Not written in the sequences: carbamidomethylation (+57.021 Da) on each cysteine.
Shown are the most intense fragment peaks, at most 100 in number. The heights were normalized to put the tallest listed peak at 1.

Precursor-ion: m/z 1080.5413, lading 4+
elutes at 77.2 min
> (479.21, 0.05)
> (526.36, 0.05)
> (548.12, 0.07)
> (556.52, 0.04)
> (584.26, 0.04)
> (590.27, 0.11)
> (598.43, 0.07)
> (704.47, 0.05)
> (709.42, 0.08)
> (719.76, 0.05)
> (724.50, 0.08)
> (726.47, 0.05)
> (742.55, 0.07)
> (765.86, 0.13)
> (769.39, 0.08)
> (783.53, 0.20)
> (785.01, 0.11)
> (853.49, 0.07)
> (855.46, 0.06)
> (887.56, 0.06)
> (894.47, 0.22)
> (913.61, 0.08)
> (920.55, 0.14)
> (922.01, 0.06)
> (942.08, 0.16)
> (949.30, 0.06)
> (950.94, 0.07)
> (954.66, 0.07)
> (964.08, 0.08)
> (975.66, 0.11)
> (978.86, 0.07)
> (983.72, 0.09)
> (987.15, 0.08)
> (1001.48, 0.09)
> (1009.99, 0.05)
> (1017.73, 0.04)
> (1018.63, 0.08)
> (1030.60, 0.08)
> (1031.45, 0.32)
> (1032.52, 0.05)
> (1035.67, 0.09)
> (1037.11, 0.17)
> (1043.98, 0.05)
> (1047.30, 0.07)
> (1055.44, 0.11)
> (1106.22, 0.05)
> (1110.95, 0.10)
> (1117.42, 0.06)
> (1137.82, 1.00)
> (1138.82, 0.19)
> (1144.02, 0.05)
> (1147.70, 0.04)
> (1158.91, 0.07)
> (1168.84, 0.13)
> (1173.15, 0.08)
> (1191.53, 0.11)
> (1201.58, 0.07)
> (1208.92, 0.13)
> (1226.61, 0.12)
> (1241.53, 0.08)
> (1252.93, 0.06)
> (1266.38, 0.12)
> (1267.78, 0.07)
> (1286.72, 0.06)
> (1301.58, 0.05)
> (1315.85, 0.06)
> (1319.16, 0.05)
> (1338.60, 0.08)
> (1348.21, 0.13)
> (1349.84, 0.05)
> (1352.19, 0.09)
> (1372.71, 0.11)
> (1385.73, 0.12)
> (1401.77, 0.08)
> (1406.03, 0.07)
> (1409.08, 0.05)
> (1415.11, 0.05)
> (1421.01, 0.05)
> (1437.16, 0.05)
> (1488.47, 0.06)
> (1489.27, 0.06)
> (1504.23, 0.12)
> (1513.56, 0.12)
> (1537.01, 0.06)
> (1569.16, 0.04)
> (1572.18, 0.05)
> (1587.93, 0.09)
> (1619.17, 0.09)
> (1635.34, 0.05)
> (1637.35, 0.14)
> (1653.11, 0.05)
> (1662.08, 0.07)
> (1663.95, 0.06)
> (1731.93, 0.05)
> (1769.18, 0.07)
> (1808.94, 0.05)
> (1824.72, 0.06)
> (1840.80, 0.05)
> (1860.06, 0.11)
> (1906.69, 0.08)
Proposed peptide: no reliable match

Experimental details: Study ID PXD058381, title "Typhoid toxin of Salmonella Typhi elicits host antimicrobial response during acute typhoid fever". Sample organism: Homo sapiens. Proteins were proteolysed with trypsin. Acquired on LTQ Orbitrap Elite with CID. The fragment scans are low resolution (about ±0.5 m/z).